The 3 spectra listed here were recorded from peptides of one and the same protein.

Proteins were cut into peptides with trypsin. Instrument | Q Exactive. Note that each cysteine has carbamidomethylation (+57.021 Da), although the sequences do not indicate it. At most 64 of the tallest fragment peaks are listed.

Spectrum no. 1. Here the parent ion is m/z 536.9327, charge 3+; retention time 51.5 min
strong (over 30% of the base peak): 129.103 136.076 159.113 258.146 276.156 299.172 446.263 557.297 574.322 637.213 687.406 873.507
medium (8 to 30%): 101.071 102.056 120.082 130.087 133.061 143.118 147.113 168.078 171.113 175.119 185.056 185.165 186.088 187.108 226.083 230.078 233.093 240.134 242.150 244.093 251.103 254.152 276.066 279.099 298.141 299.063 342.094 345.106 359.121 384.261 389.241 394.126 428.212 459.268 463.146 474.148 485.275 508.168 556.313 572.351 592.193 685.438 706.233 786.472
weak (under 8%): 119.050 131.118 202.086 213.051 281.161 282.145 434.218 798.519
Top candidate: YDDNEVSVIQGIEK
Reliability: 0.99
Not ruled out: none
Peaks accounted for:
y1 147.113
y2 276.156
y3 389.241
y4 446.263
y5 574.322
y6 687.406
y7 786.472
y8 873.507
b2 279.099
b3 394.126
b4 508.168
b5 637.213
y1-H2O 129.103
y1-NH3 130.087
y2-H2O 258.146
y5-H2O 556.313
y5-NH3 557.297
a2 251.103
internal GI-CO 143.118
internal VS-CO 159.113
internal GI 171.113
internal QG 186.088
internal VS 187.108
internal NE-H2O 226.083
internal DN 230.078
internal IQ 242.150
internal NE 244.093
internal IQG 299.172
internal DDN 345.106
internal DNE 359.121
internal DDNE 474.148
Imm-Q 101.071
Imm-E 102.056
Imm-Y 136.076

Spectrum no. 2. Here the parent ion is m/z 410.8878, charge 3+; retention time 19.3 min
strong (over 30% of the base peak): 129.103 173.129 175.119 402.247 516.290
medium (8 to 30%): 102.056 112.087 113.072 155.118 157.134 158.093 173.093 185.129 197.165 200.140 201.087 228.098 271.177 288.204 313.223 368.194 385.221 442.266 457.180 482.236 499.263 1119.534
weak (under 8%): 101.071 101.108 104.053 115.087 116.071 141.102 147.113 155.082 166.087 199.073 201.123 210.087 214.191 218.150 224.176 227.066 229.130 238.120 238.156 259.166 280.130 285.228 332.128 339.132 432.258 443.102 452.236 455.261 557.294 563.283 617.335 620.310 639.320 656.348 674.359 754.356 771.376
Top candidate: KIAEDGTNNIR
Reliability: 0.99
Not ruled out: none
Peaks accounted for:
y1 175.119
y2 288.204
y3 402.247
y4 516.290
y5 617.335
y6 674.359
b3 313.223
b4 442.266
b5 557.294
y1-NH3 158.093
y2-NH3 271.177
y3-NH3 385.221
y4-NH3 499.263
y6-H2O 656.348
y7-H2O 771.376
b2-H2O 224.176
a1 101.108
a2 214.191
a3 285.228
Imm-E 102.056
Imm-R-NH3 112.087

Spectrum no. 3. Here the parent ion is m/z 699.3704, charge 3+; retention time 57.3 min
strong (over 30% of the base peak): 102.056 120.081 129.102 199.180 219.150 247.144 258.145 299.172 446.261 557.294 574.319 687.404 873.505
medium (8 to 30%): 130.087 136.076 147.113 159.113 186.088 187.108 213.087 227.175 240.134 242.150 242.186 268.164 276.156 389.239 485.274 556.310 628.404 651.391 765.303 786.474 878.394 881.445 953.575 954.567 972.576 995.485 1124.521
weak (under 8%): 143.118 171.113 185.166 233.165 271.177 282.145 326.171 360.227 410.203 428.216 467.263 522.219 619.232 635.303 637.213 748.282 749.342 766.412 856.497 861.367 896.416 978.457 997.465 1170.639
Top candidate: VFLKYDDNEVSVIQGIEK
Reliability: 0.99
Not ruled out: none
Peaks accounted for:
y1 147.113
y2 276.156
y3 389.239
y4 446.261
y5 574.319
y6 687.404
y7 786.474
y8 873.505
y9 972.576
b2 247.144
b3 360.227
b5 651.391
b6 766.412
b7 881.445
b8 995.485
b9 1124.521
y1-H2O 129.102
y1-NH3 130.087
y2-H2O 258.145
y5-H2O 556.310
y5-NH3 557.294
y9-H2O 954.567
b8-NH3 978.457
a2 219.150
internal GI-CO 143.118
internal VS-CO 159.113
internal GI 171.113
internal QG 186.088
internal VS 187.108
internal IQ 242.150
internal LK 242.186
internal IQG 299.172
internal QGIE 428.216
internal KYDD 522.219
Imm-E 102.056
Imm-F 120.081
Imm-Y 136.076

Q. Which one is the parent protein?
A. Small ribosomal subunit protein uS8 (rpsH, A0A0B7GXN3, Treponema phagedenis).

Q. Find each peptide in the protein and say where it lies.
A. KIAEDGTNNIR (51-61), VFLKYDDNEVSVIQGIEK (62-79), YDDNEVSVIQGIEK (66-79).

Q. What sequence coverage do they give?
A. They account for 29 of the protein's 132 residues (22%).